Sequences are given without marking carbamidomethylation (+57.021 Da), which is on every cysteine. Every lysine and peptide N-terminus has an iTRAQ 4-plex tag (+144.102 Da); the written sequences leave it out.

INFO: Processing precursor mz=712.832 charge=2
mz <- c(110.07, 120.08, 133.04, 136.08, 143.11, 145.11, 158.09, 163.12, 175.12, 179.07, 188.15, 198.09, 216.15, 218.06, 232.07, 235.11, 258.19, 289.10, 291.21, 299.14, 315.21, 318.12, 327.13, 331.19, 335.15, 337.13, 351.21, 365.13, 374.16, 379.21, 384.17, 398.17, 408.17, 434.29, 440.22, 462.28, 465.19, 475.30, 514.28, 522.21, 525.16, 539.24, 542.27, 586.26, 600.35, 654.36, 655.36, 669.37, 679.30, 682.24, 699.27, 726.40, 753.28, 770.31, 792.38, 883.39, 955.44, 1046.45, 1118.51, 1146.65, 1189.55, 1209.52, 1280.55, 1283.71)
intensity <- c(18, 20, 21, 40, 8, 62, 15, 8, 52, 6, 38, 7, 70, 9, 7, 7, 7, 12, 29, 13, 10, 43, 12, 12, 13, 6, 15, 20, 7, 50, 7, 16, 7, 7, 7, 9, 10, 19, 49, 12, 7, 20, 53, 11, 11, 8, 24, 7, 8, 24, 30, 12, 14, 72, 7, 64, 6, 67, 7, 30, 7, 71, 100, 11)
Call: AYYLACGFCR
Probability: 99%
Modified residues: only the fixed ones; Chemical formula: C61[13C]3H93N16[15N]O16S2; Share of listed intensity explained: 72%; Bond coverage: 8 of 9; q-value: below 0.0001; Residues the ladder does not order: G7-F8
What each peak is: 175.12 y1; 335.15 y2; 539.24 y4; 699.27 y5; 770.31 y6; 883.39 y7; 1046.45 y8; 1209.52 y9; 216.15 b1; 379.21 b2; 542.27 b3; 655.36 b4; 726.40 b5; 158.09 y1-NH3; 318.12 y2-NH3; 465.19 y3-NH3; 522.21 y4-NH3; 682.24 y5-NH3; 753.28 y6-NH3; 188.15 a1; 351.21 a2; 514.28 a3; 218.06 internal-CG; 232.07 internal-AC; 289.10 internal-ACG; 299.14 internal-YY-CO; 327.13 internal-YY; 365.13 internal-CGF; 440.22 internal-YYL; 525.16 internal-CGFC; 120.08 F immonium; 133.04 C(cam) immonium; 136.08 Y immonium; 145.11 whole tag

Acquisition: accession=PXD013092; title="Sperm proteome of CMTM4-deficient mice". The sample material stems from Mus musculus. The sample: material: sperm; itraq mix: Cmtm4 knockout and wild type. The protease used was trypsin. Spectra were acquired on Q Exactive.